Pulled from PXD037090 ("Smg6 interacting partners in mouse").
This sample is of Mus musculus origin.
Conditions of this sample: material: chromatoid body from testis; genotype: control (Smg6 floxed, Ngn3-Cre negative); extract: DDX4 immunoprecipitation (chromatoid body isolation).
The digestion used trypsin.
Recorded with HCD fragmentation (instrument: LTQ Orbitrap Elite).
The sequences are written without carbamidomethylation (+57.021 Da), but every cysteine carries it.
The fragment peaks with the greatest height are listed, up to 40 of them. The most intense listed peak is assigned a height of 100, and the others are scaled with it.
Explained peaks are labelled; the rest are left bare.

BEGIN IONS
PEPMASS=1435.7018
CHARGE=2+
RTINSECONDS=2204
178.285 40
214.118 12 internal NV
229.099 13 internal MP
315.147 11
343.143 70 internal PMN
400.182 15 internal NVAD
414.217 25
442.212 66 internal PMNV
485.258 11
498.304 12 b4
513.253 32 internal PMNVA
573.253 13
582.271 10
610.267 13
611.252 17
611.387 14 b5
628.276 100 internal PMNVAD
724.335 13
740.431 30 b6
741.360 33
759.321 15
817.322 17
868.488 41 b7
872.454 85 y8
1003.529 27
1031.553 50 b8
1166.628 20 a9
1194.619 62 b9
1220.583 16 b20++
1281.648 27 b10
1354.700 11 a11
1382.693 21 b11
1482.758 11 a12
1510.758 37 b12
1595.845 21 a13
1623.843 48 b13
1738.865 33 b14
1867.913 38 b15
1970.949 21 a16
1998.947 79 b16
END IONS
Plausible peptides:
  ILRDIEQYYSTQIDEMPMNVADLI [0.99]
Mods: none
Monoisotopic mass: 2869.3878 Da
Error: +0.4 ppm
Explained intensity: 80%
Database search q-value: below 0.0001
Species: Mus musculus
Order not shown by the fragments: I1-D4, P17-V20, A21-I24